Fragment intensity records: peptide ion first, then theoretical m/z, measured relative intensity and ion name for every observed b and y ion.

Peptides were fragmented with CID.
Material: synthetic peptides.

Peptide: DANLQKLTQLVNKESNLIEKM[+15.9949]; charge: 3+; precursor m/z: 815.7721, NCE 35
294.148	24	y2
301.114	19	b3
325.183	3	y5++
392.222	2	b7++
414.198	19	b4
423.191	29	y3
490.242	8	y8++
506.775	10	b9++
536.275	27	y4
542.257	15	b5
554.289	19	y9++
563.317	18	b10++
611.311	24	y10++
649.359	26	y5
660.845	22	y11++
670.352	13	b6
717.387	23	y12++
733.920	33	b13++
763.402	15	y6
781.416	31	y13++
783.436	81	b7
798.441	90	b14++
831.940	22	y14++
841.957	14	b15++
850.434	34	y7
884.484	40	b8
888.482	49	y15++
898.979	29	b16++
952.530	53	y16++
955.521	48	b17++
979.477	69	y8
1012.063	56	b18++
1012.542	62	b9
1016.559	57	y17++
1073.101	32	y18++
1076.584	91	b19++
1107.571	23	y9
1125.626	38	b10
1140.632	100	b20++
1165.641	8	y20++
1221.614	36	y10
1224.695	37	b11
1320.683	8	y11
1338.738	16	b12
1466.833	8	b13
1561.825	1	y13
1595.875	4	b14
1775.957	1	y15
1904.052	1	y16

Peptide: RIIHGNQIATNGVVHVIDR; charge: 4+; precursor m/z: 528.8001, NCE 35
175.119	13	y1
192.142	1	b3++
193.124	1	b5+++
202.119	1	y3++
213.791	1	y5+++
231.138	1	b6+++
246.813	3	y6+++
260.671	12	b4++
270.192	2	b2
273.824	1	b7+++
279.836	1	y7+++
289.182	4	b5++
290.146	5	y2
320.182	27	y5++
335.198	2	b9+++
346.204	28	b6++
369.716	19	y6++
370.540	10	y10+++
383.277	20	b3
394.219	7	y11+++
403.230	33	y3
410.233	89	b7++
419.251	5	y7++
425.902	22	b12+++
431.914	3	y12+++
447.761	10	y8++
466.775	58	b8++
474.600	2	y13+++
502.293	75	b9++
502.298	75	y4
504.783	16	y9++
512.615	24	y14+++
520.335	100	b4
537.634	16	b15+++
552.817	7	b10++
555.307	27	y10++
570.657	8	b16+++
577.308	14	y16+++
577.357	14	b5
590.825	89	y11++
608.352	10	b17+++
609.839	12	b11++
615.003	9	y17+++
638.349	92	b12++
639.357	81	y5
647.367	70	y12++
652.697	2	y18+++
687.884	49	b13++
691.400	11	b6
711.397	8	y13++
737.418	27	b14++
738.426	40	y6
768.418	4	y14++
796.929	12	y15++
819.458	5	b7
837.494	3	y7
855.482	1	b16++
894.516	5	y8
922.000	1	y17++
932.542	2	b8
969.537	1	b18++
1003.580	1	b9
1008.559	3	y9
1104.627	1	b10
1109.606	2	y10
1180.643	1	y11
1293.727	1	y12
1374.760	1	b13

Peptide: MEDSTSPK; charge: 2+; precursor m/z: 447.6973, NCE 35
147.113	1	y1
244.166	7	y2
261.090	34	b2
317.656	1	y6++
331.198	5	y3
376.117	7	b3
382.177	1	y7++
432.245	5	y4
463.149	2	b4
519.277	10	y5
564.197	1	b5
634.304	100	y6
651.229	1	b6
748.282	1	b7
763.347	46	y7

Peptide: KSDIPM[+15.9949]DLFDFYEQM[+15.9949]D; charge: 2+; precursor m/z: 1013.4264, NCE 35
281.080	1	y2
331.161	2	b3
409.139	15	y3
444.245	57	b4
532.260	1	b9++
538.181	10	y4
541.298	2	b5
589.774	1	b10++
663.308	1	b11++
688.333	8	b6
701.245	36	y5
744.839	1	b12++
803.360	21	b7
848.313	32	y6
873.390	10	b14++
916.444	51	b8
946.908	71	b15++
963.340	35	y7
1063.513	60	b9
1110.408	33	y8
1178.540	35	b10
1223.493	12	y9
1325.608	48	b11
1338.519	5	y10
1485.555	2	y11
1488.672	46	b12
1582.608	100	y12
1617.714	26	b13
1695.692	3	y13
1745.773	16	b14
1810.719	1	y14
1897.751	1	y15